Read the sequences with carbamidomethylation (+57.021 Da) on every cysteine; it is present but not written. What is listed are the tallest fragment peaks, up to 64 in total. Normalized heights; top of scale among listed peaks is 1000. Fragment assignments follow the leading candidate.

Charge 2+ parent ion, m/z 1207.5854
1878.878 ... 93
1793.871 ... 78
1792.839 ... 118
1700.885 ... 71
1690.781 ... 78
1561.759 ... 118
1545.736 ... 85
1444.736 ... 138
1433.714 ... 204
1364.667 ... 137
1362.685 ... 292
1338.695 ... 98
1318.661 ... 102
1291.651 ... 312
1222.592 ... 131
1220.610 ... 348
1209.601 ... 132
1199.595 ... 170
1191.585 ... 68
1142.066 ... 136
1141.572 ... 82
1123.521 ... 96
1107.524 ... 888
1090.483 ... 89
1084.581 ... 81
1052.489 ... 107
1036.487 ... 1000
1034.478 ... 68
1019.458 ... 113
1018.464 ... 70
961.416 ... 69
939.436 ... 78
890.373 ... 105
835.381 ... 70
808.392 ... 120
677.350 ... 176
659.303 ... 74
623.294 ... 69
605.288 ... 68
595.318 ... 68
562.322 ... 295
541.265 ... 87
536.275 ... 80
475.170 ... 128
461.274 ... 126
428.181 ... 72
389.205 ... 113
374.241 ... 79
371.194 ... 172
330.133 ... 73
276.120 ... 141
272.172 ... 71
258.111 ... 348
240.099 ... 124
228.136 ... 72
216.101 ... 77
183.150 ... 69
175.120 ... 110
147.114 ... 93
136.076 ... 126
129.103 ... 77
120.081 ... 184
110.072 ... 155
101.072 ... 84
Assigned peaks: 147.11 = y1 +K; 374.24 = y3 +NL; 461.27 = y4 +S; 562.32 = y5 +T; 677.35 = y6 +D; 808.39 = y7 +M; 939.44 = y8 +M; 1036.49 = y9 +P; 1107.52 = y10 +A; 1220.61 = y11 +I; 1291.65 = y12 +A; 1362.69 = y13 +A; 1433.71 = y14 +A; 1561.76 = y15 +Q; 1878.88 = y18 +STE; 276.12 = b3 +SST; 389.21 = b4 +I; 536.28 = b5 +F; 1052.49 = b10; 1123.52 = b11 +A; 129.10 = y1-H2O; 1018.46 = y9-H2O; 1019.46 = y9-NH3; 1090.48 = y10-NH3; 258.11 = b3-H2O; 371.19 = b4-H2O; 605.29 = b6-H2O; 835.38 = b8-H2O; 1034.48 = b10-H2O; 228.14 = internal-NL; 475.17 = internal-PMMD; 101.07 = immonium Q; 120.08 = immonium F
Top hit: SSTIFSTEQAAAIAPMMDTSNLK, 0.99
Modifications: none
Elemental formula: C102H168N26O37S2
Calculated mass: 2413.1505 Da
Error: +2.4 ppm
Explained intensity: 67%
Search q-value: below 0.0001
Protein's organism: Candida albicans
Stretches of unproven order: S1-T3, S6-E8, N21-L22

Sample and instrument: The sample originates from Candida albicans. Sample conditions: material: isolated mitochondria; extract: FASP trypsin digest. Proteins were cut into peptides with trypsin. The spectra come from LTQ Orbitrap Elite, and fragmentation was by HCD.